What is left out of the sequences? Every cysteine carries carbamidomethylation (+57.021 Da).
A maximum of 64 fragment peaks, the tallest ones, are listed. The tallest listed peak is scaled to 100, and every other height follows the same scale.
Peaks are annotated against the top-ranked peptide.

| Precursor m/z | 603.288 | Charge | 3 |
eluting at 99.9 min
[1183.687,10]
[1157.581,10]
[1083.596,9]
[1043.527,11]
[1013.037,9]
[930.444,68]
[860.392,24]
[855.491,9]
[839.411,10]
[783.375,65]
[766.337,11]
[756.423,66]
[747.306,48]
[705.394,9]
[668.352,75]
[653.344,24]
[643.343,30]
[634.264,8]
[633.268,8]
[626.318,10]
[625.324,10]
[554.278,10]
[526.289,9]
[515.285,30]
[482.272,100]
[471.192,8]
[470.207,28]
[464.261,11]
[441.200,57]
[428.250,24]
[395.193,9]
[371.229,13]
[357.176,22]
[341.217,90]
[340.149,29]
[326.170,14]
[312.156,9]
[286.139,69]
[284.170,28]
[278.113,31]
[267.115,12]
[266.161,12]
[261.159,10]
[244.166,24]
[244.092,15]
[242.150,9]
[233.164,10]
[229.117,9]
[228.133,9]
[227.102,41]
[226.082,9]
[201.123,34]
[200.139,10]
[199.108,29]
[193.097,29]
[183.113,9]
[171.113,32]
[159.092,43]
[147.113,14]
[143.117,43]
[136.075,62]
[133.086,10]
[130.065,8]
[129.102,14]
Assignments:
- y1 +K, 147.113
- y2 +H, 284.170
- y4 +PT, 482.272
- y5 +W, 668.352
- y6 +D, 783.375
- y7 +F, 930.444
- y8 +L, 1043.527
- y9 +N, 1157.581
- b2 +QD, 244.092
- b3 +I, 357.176
- y1-H2O, 129.102
- y2-H2O, 266.161
- y4-H2O, 464.261
- y5-NH3 2+, 326.170
- b2-H2O, 226.082
- b3-NH3, 340.149
- b4-H2O, 470.207
- b4-NH3, 471.192
- b5-H2O, 633.268
- b6-H2O, 747.306
- b7-H2O, 860.392
- PT-CO internal, 171.113
- PT internal, 199.108
- NL-CO internal, 200.139
- DI-CO internal, 201.123
- NL internal, 228.133
- DI internal, 229.117
- LF-CO internal, 233.164
- LF internal, 261.159
- YN internal, 278.113
- imm. Y, 136.075
- imm. W, 159.092
Hits: {"QDIMYNLFDWPTHK": "secure, 99%"}
Calculated mass: 1806.8399 Da
Matched intensity: 55%
Backbone bonds with an ion: 10 of 13
Protein match: Origin recognition complex subunit 1 (ORC1, Q13415)
Protein's organism: Homo sapiens
Observed mass: 1806.842 Da
Residues whose order the peaks leave open: Q1-D2, M4-Y5, P11-T12

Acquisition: Taxon: Homo sapiens. Sample conditions: method: label-free. Enzymatic digestion was performed using trypsin. Tandem mass spectra were obtained by HCD.